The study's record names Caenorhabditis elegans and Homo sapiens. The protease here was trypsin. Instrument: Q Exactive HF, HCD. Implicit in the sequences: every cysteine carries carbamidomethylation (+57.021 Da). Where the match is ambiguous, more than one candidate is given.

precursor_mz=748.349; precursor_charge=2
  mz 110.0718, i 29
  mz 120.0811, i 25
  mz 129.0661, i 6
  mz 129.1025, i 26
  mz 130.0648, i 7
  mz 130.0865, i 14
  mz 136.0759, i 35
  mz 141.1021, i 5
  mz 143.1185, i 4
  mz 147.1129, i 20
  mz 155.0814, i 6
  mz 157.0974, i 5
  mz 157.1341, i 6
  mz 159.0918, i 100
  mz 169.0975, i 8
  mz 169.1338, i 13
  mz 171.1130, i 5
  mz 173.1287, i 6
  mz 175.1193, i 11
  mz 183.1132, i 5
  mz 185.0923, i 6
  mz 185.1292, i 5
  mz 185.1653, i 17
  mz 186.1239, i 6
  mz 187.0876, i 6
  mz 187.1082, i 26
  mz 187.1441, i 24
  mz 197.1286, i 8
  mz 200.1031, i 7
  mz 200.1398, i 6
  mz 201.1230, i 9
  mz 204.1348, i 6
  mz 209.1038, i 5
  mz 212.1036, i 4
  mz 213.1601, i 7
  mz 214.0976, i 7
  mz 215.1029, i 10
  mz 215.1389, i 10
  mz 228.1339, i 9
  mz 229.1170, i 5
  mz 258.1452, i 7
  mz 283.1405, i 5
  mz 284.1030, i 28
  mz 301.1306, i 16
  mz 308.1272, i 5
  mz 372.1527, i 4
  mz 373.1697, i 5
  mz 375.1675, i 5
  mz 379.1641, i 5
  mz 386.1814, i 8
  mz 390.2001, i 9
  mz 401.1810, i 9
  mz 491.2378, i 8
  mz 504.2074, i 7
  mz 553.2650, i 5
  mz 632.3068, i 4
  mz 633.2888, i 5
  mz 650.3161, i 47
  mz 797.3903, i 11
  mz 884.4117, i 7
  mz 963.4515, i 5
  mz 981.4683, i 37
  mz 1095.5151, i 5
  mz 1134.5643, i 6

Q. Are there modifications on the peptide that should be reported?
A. No modification to report.

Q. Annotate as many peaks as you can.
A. F immonium 120.0811, y1-H2O 129.1025, y1-NH3 130.0865, Y immonium 136.0759, y1 147.1129, int PS-CO 157.0974, W immonium 159.0918, int PS 185.0923, a2 187.1082, int NP 212.1036, b2 215.1029, y2-H2O 258.1452, int WN 301.1306, y3-NH3 373.1697, int PYN 375.1675, y3 390.2001, b3 401.1810, y8++ 491.2378, int PYNE 504.2074, y4 553.2650, y5-H2O 632.3068, y5-NH3 633.2888, y5 650.3161, y6 797.3903, y7 884.4117, y8-H2O 963.4515, y8 981.4683, y9 1095.5151

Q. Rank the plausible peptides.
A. DVWNPSFPYNEK
Probability correct: 99%